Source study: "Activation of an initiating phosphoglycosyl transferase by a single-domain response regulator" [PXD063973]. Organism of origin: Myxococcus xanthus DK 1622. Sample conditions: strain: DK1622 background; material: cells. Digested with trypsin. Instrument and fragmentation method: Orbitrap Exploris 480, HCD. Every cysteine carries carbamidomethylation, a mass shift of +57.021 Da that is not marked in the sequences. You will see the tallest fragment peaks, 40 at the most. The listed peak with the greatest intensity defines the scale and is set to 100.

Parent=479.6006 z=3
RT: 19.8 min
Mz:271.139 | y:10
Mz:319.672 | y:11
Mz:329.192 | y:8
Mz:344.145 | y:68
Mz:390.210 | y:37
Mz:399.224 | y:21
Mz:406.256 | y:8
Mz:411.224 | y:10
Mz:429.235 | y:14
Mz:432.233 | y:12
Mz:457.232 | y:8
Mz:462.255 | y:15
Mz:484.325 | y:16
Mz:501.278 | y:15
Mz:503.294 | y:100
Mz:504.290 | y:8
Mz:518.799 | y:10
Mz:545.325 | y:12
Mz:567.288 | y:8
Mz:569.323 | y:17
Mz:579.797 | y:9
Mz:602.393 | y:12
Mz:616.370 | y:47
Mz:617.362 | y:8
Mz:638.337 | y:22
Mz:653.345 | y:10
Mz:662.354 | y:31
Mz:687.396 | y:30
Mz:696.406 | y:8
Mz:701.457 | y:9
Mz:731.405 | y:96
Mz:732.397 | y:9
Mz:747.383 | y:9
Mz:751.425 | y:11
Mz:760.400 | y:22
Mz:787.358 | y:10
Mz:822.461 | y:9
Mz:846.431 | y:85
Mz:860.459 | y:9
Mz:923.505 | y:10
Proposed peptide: LGETLTALHATPGR
Probability: 99%
Modifications: none
Molecular formula: C62H105N19O20
Precursor mass error: +1.1 ppm
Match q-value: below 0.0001
Observed mass: 1435.780 Da
Peaks accounted for: 319.672 y6++, 329.192 y3+, 462.255 y9++, 501.278 y5+, 518.799 y10++, 569.323 y11++, 638.337 y6+, 653.345 y13-H2O++, 662.354 y13++, 751.425 y7+, 822.461 y8+, 923.505 y9+